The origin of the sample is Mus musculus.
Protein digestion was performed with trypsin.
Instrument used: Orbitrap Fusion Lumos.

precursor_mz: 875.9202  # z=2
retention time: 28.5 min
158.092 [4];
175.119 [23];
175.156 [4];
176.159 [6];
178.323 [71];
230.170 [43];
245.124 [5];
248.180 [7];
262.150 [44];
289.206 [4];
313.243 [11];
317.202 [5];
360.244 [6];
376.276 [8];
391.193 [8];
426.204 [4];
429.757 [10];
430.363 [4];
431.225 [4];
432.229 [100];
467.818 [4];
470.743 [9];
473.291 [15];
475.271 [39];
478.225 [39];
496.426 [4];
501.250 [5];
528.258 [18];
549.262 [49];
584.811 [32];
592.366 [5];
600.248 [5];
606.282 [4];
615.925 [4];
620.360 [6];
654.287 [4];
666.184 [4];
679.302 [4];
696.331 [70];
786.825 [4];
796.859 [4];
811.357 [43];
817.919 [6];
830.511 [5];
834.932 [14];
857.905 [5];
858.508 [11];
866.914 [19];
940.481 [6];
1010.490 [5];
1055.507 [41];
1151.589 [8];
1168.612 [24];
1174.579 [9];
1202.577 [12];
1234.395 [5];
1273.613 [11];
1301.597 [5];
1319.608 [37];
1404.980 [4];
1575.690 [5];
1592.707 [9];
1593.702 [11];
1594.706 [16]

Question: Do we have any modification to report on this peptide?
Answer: Yes, the peptide is modified: a TMT 6/10/11-plex tag on the N-terminus, trioxidation on C3 and a TMT 6/10/11-plex tag on K4.

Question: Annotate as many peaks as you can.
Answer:
158.092 y1-NH3
175.119 y1
230.170 whole tag
245.124 y2-NH3
262.150 y2
289.206 a1
317.202 b1
391.193 y3
432.229 b2
473.291 int. K(tmt)D
478.225 y4
528.258 b5++
549.262 y5
584.811 y8++
620.360 int. K(tmt)DF
679.302 y6-NH3
696.331 y6
811.357 y7
866.914 precursor-H2O++
940.481 b4
1055.507 b5
1151.589 y8-NH3
1168.612 y8
1174.579 a6
1202.577 b6
1273.613 b7
1301.597 y9-H2O
1319.608 y9

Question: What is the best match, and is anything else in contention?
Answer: (tmt)-SDC(triox)K(tmt)DFASESR
Confidence: fairly high, 90%

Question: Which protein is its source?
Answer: Heat shock protein 75 kDa, mitochondrial (Trap1, Q9CQN1), residues 261 to 271.